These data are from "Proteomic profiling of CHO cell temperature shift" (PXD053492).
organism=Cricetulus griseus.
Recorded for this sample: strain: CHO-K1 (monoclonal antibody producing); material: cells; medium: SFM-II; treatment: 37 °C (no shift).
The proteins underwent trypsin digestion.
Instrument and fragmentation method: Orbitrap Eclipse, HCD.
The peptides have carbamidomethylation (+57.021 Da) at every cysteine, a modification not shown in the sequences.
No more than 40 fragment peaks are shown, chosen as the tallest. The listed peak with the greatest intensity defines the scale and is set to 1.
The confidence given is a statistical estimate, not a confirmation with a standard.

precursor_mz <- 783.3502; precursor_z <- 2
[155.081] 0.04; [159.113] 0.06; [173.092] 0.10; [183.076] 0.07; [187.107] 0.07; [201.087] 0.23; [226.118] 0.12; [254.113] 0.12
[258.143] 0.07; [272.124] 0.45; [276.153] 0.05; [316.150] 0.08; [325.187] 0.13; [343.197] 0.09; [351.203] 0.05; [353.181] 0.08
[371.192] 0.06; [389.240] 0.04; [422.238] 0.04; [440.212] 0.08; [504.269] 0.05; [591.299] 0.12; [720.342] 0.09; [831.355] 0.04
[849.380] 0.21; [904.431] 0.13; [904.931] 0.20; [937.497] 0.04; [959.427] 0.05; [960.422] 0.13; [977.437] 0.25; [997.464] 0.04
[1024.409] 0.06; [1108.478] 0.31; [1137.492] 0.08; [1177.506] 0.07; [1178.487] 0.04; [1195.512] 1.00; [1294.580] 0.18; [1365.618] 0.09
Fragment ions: y2 +EK 276.15 | y3 +L 389.24 | y4 +D 504.27 | y5 +S 591.30 | y6 +E 720.34 | y7 +E 849.38 | y8 +Q 977.44 | y9 +M 1108.48 | y10 +S 1195.51 | y11 +V 1294.58 | y12 +A 1365.62 | b2 +EA 201.09 | b3 +A 272.12 | b4 +V 371.19 | y2-18 258.14 | y8-18 959.43 | y8-17 960.42 | y10-18 1177.51 | y10-17 1178.49 | b2-18 183.08 | b3-18 254.11 | b4-18 353.18 | b5-18 440.21 | a2 173.09 | a4 343.20 | int(VS-28) 159.11 | int(VS) 187.11 | int(SDL) 316.15
Best match: EAAVSMQEESDLEK - 0.99
Chemical formula: C63H104N16O28S | Monoisotopic mass: 1564.6927 Da | Explained intensity: 81% | Backbone bonds with an ion: 11 of 13 | Observed mass: 1564.686 Da